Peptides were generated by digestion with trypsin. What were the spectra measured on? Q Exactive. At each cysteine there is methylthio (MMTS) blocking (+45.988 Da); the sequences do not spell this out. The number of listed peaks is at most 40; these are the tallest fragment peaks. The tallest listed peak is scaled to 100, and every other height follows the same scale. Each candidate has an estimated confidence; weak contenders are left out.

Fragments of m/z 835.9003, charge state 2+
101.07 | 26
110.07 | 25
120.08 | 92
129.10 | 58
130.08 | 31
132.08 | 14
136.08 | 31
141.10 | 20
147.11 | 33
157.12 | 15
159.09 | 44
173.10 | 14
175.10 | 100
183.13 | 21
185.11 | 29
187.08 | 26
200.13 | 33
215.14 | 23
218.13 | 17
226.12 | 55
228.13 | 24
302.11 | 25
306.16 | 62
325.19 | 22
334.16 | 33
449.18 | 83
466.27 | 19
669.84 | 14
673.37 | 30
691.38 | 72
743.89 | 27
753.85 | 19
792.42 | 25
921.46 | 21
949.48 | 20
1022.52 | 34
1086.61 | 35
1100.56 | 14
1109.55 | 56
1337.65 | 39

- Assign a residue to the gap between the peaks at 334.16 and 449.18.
  With a residue mass of 115.03, aspartate (D) matches the gap of 115.02.

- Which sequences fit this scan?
  1. FWDLSTETPQFTAK (prob. 90%)

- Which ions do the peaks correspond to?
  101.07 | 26 immonium Q
110.07 | 25 ?
120.08 | 92 immonium F
129.10 | 58 ?
130.08 | 31 ?
132.08 | 14 ?
136.08 | 31 ?
141.10 | 20 ?
147.11 | 33 y1
157.12 | 15 ?
159.09 | 44 immonium W
173.10 | 14 ?
175.10 | 100 ?
183.13 | 21 ?
185.11 | 29 ?
187.08 | 26 ?
200.13 | 33 ?
215.14 | 23 ?
218.13 | 17 ?
226.12 | 55 internal-PQ
228.13 | 24 ?
302.11 | 25 internal-WD
306.16 | 62 a2
325.19 | 22 ?
334.16 | 33 b2
449.18 | 83 b3
466.27 | 19 y4
669.84 | 14 ?
673.37 | 30 y6-H2O
691.38 | 72 y6
743.89 | 27 ?
753.85 | 19 y13-NH3 2+
792.42 | 25 y7
921.46 | 21 y8
949.48 | 20 ?
1022.52 | 34 y9
1086.61 | 35 ?
1100.56 | 14 ?
1109.55 | 56 y10
1337.65 | 39 y12

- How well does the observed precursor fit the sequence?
  Error -7.6 ppm vs. calculated m/z 835.9067.

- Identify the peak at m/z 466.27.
  m/z 466.27: y4, the last 4 residues (FTAK), charge 1+.

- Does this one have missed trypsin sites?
  No missed sites.

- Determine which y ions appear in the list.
  y1, y4, y6, y7, y8, y9, y10 and y12.